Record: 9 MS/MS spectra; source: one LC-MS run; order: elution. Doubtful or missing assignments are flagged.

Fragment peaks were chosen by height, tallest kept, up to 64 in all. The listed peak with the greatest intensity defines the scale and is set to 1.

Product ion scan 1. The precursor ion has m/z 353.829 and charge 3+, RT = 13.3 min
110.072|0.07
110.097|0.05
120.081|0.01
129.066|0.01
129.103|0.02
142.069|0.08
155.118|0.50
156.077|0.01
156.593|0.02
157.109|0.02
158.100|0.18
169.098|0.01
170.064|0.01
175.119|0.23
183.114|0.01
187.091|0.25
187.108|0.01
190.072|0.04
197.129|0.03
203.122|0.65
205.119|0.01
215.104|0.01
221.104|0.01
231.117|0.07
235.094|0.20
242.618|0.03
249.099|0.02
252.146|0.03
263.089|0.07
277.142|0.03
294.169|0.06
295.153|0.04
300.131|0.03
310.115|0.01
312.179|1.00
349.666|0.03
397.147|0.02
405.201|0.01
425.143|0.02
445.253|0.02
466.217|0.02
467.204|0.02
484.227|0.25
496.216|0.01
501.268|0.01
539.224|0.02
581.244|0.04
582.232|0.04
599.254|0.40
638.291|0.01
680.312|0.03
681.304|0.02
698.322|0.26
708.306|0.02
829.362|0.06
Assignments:
y1 +R 175.119
y2 +H 312.179
y2 2+ 156.593
y4 +GD 484.227
y4 2+ 242.618
y5 +N(deam) 599.254
y5 2+ 300.131
y6 +V 698.322
y6 2+ 349.666
y7 +M 829.362
b2 +VM 231.117
y1-H2O 157.109
y2-H2O 294.169
y2-NH3 295.153
y4-H2O 466.217
y4-NH3 467.204
y5-H2O 581.244
y5-NH3 582.232
y6-H2O 680.312
y6-NH3 681.304
a2 203.122
int(VN(deam)-CO) 187.108
int(VN(deam)) 215.104
int(MM-CO) 235.094
int(MM) 263.089
int(GDH) 310.115
int(N(deam)GDH) 425.143
Imm-H 110.072
Best candidate: VMMVN(deam)GDHR (confident)
Order not fixed by the main ion series: V1-M2, G6-D7

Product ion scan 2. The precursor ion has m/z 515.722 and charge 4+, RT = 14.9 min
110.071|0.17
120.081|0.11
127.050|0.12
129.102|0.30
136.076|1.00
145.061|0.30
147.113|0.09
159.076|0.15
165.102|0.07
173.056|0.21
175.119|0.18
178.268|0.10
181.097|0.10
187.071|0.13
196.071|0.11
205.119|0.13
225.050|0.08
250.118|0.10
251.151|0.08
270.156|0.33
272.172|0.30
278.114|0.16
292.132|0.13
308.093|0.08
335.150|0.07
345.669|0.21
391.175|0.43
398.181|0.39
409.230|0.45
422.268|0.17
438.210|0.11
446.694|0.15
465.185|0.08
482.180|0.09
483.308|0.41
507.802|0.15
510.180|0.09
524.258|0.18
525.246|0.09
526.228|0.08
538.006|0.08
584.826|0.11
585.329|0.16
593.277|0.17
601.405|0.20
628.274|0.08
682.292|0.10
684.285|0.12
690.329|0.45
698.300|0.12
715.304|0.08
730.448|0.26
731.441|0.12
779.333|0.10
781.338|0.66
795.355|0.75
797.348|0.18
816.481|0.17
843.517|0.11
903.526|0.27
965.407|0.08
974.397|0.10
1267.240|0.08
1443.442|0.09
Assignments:
y1 +R 175.119
y2 +P 272.172
y3 +H 409.230
y3 2+ 205.119
y4 +D 524.258
y5 +C(pam) 698.300
y6 +P 795.355
y6 2+ 398.181
y10 2+ 682.292
b2 +DG 173.056
b9 974.397
a2 145.061
int(SNHV) 438.210
Imm-H 110.071
Imm-Y 136.076
Best candidate: DGSSNHVYNYQPC(pam)DHPR (fairly confident)
Order not fixed by the main ion series: D1-G2, S3-V7, Y8-N9, Y10-Q11

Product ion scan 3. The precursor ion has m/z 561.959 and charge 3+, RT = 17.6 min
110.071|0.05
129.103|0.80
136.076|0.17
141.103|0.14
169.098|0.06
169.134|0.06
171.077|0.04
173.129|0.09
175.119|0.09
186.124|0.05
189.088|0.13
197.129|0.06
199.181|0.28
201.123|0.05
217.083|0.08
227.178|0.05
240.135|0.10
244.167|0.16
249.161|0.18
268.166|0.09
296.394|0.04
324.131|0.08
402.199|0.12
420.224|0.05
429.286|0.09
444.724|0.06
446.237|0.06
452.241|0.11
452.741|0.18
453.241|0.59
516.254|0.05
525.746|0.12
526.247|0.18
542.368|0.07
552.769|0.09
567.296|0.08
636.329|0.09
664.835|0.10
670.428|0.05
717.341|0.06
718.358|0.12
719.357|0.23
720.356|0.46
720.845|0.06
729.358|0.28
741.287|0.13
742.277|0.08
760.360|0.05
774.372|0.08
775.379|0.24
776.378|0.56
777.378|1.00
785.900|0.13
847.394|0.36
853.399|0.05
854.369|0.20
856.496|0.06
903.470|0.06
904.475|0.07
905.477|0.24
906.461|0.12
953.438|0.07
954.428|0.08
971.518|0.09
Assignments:
y2 +PK 244.167
y4 +GK 429.286
y5 +L 542.368
y6 +Q 670.428
y8 +GE 856.496
y9 +N(deam) 971.518
y11 2+ +HY 636.329
y12 2+ +G 664.835
y13 2+ +E 729.358
y14 2+ +I 785.900
b2 +II 227.178
y1-H2O 129.103
y13-H2O 2+ 720.356
y13-NH3 2+ 720.845
y14-NH3 2+ 777.378
a2 199.181
int(EGH) 324.131
Imm-H 110.071
Imm-Y 136.076
Best candidate: IIEGHYN(deam)GEQLGKPK (confident)
Order not fixed by the main ion series: H5-Y6, G8-E9, G12-K13, P14-K15

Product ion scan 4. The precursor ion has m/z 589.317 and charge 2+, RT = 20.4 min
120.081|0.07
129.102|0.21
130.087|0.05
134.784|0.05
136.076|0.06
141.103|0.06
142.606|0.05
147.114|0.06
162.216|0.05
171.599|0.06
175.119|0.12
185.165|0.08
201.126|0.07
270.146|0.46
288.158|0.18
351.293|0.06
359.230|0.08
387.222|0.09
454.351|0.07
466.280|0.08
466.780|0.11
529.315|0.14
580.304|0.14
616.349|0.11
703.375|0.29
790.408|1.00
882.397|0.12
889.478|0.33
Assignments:
y1 +R 175.119
y5 529.315
y6 +S 616.349
y7 +S 703.375
y8 +S 790.408
y9 +V 889.478
b3 +SSL 288.158
b4 +V 387.222
b3-H2O 270.146
a4 359.230
precursor-NH3 2+ 580.304
int(SL) 201.126
Best candidate: SSLVSSSPASVR with an M+1 precursor (confident)
Order not fixed by the main ion series: S1-L3, P8-V11

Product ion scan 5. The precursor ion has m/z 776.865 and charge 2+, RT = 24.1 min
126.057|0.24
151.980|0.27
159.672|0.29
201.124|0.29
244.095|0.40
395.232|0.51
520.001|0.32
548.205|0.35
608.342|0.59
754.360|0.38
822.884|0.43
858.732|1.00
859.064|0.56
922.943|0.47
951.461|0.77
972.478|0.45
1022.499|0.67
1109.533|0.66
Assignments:
y3 +FTK 395.232
y5 +NV 608.342
y8 +NNN(deam) 951.461
y9 +A 1022.499
y10 +S 1109.533
b2 +LS 201.124
int(DQ) 244.095
Best candidate: LSDQSANNN(deam)NVFTK (tentative); LSDQSAN(deam)NNNVFTK (doubtful); LSDQSANN(deam)NNVFTK (doubtful)

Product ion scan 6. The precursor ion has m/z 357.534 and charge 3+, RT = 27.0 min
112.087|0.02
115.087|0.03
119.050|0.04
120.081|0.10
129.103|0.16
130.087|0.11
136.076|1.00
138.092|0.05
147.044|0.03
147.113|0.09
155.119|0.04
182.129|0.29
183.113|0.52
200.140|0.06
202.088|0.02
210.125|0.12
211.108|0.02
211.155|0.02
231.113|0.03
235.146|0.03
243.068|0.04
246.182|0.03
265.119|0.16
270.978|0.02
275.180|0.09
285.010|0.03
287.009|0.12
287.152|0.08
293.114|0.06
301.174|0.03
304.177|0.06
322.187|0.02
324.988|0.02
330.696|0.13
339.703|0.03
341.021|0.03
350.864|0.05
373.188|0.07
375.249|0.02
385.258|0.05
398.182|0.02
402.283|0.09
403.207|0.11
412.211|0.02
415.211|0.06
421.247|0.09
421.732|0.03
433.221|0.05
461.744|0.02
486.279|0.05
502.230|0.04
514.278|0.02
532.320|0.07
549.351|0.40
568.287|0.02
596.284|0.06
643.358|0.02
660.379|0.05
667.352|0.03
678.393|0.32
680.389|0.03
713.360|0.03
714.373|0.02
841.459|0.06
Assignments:
y1 +K 147.113
y2 +V 246.182
y3 +R 402.283
y4 +F 549.351
y4 2+ 275.180
y5 +E 678.393
y5 2+ 339.703
y6 +Y 841.459
b6 2+ 412.211
b7 2+ +V 461.744
y1-H2O 129.103
y1-NH3 130.087
y3-NH3 385.258
y5-H2O 660.379
y5-H2O 2+ 330.696
b2-H2O 210.125
b2-NH3 211.108
b3-H2O 373.188
b4-H2O 502.230
b6-H2O 2+ 403.207
a2 200.140
precursor-H2O 3+ 350.864
int(YE-CO) 265.119
int(YE) 293.114
int(FR) 304.177
int(EFR-H2O) 415.211
int(EFR) 433.221
int(YEFR) 596.284
Imm-R-NH3 112.087
Imm-F 120.081
Imm-Y 136.076
Best candidate: QVYEFRVK with an M+2 precursor (confident)
Order not fixed by the main ion series: Q1-V2

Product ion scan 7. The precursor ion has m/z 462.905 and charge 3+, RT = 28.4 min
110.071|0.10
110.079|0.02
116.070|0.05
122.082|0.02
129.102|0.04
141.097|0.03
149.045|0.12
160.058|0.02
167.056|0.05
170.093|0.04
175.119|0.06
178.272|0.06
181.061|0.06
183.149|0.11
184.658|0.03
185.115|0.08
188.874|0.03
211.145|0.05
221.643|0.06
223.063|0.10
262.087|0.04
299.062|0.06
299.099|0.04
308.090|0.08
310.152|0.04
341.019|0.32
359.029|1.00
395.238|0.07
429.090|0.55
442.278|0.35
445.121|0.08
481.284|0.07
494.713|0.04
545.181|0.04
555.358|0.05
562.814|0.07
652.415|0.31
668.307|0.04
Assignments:
y1 +R 175.119
y4 +PIG 442.278
y4 2+ 221.643
y5 +L 555.358
y6 +P 652.415
y7 2+ +H 395.238
y9 2+ +TA 481.284
y10 2+ +Y 562.814
b2 +NM(ox) 262.087
int(TAH) 310.152
Imm-H 110.071
Best candidate: NM(ox)YTAHPLPIGR with an M+1 precursor (confident)
Order not fixed by the main ion series: N1-M2, T4-A5, P9-G11

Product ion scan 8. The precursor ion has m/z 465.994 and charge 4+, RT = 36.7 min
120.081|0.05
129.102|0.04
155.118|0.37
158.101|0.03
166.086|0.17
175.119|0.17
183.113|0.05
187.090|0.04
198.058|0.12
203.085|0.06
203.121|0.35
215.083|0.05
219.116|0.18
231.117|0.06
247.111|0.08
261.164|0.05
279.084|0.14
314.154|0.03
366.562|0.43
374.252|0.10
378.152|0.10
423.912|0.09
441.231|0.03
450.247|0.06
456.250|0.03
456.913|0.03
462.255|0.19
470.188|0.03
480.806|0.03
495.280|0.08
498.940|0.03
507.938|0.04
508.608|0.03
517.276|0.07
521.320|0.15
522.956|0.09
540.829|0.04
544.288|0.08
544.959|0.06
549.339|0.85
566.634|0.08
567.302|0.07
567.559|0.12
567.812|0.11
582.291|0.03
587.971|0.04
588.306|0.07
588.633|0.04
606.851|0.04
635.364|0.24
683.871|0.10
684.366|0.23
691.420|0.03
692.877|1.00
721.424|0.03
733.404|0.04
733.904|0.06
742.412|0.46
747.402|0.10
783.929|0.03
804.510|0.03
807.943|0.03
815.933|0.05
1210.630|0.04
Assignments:
y1 +R 175.119
y3 +AK 374.252
y4 +F 521.320
y4 2+ 261.164
y6 +GI 691.420
y7 +I 804.510
y8 2+ +R 480.806
y9 2+ +H 549.339
y9 3+ 366.562
y10 2+ +D 606.851
y11 2+ +G 635.364
y11 3+ 423.912
y12 2+ +N(deam) 692.877
y12 3+ 462.255
y13 2+ +V 742.412
y13 3+ 495.280
y14 2+ +M(ox) 815.933
y14 3+ 544.288
y15 3+ +M 587.971
y15 4+ 441.231
b2 +VM 231.117
b3 +M(ox) 378.152
y9-NH3 2+ 540.829
y12-H2O 2+ 683.871
y12-NH3 2+ 684.366
y13-H2O 2+ 733.404
y13-NH3 2+ 733.904
y14-CH4SO 2+ 783.929
b3-CH4SO 314.154
a2 203.121
int(M(ox)V-CO) 219.116
int(M(ox)V) 247.111
int(MM(ox)) 279.084
Imm-F 120.081
y15 3+ isotope 588.306
Best candidate: VMM(ox)VN(deam)GDHRIGIFAKR (fairly confident); VM(ox)MVN(deam)GDHRIGIFAKR (doubtful)
Order not fixed by the main ion series: G11-I12, A14-K15

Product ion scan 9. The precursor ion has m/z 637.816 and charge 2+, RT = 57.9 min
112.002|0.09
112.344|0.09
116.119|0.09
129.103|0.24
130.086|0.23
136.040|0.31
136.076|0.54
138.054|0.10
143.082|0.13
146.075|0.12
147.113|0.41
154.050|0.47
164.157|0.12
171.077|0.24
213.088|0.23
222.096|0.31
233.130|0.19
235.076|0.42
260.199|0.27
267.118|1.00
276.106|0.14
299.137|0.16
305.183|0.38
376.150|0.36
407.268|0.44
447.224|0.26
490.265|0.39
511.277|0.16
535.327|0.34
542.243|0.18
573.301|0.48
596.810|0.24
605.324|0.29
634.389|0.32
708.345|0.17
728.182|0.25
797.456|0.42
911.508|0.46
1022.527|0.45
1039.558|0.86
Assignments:
y1 +K 147.113
y2 +L 260.199
y3 +F 407.268
y4 +Q 535.327
y5 +V 634.389
y6 +Y 797.456
y7 +N 911.508
y8 +Q 1039.558
b2 +SM(ox) 235.076
y1-H2O 129.103
y1-NH3 130.086
y8-NH3 1022.527
b2-CH4SO 171.077
b3-CH4SO 299.137
Imm-Y 136.076
Best candidate: SM(ox)QNYVQFLK with an M+1 precursor (confident)
Order not fixed by the main ion series: S1-M2

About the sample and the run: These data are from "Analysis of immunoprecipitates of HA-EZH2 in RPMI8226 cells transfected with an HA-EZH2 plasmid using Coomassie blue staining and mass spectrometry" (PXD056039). The sample was taken from Homo sapiens. The study seeks proteins that interact with EZH2 in the multiple myeloma cell line RPMI8226. Cells transfected with HA-tagged EZH2 were immunoprecipitated with an anti-HA antibody, the precipitate separated by SDS-PAGE, and stained bands analysed by LC-MS/MS; the two runs appear to be search results for bands containing EZH2 and AP2alpha. Conditions of this sample: strain: RPMI8226; material: myeloma cell line immunoprecipitate; genotype: transfected with HA-EZH2 plasmid; treatment: anti-HA immunoprecipitation (bait HA-EZH2); extract: anti-HA immunoprecipitate, SDS-PAGE gel band, trypsin digest. The peptides result from digestion with trypsin. Measured on LTQ Orbitrap (HCD).